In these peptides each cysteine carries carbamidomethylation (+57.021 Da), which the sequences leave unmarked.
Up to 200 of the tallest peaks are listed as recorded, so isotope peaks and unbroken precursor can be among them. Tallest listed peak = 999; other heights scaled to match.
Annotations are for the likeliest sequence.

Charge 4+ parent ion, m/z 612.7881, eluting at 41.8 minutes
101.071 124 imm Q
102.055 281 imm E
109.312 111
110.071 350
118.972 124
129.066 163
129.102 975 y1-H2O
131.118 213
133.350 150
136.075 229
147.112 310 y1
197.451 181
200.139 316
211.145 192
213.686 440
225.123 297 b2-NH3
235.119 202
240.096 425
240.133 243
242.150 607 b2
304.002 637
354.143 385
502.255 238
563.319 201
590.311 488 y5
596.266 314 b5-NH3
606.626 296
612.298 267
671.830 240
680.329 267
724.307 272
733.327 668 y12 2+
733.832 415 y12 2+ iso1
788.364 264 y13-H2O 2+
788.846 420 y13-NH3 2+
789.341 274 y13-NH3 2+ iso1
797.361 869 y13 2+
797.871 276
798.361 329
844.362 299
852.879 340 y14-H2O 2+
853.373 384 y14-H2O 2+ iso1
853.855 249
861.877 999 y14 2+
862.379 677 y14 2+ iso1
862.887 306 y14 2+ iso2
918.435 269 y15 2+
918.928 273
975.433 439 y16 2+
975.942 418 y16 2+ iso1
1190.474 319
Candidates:
1. IQEQNIEQSERENMEGEKEK [highly likely, 90%]
Chemical formula: C98H162N30O41S
Calculated mass: 2447.1234 Da
Species: Helicobacter cinaedi
Precursor neutral mass: 2447.123 Da

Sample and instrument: The sample was obtained from Helicobacter cinaedi CCUG 18818 = ATCC BAA-847. Sample details: strain: ATCC BAA-847. Proteins were cut into peptides with trypsin. The peptides were measured on Q Exactive HF.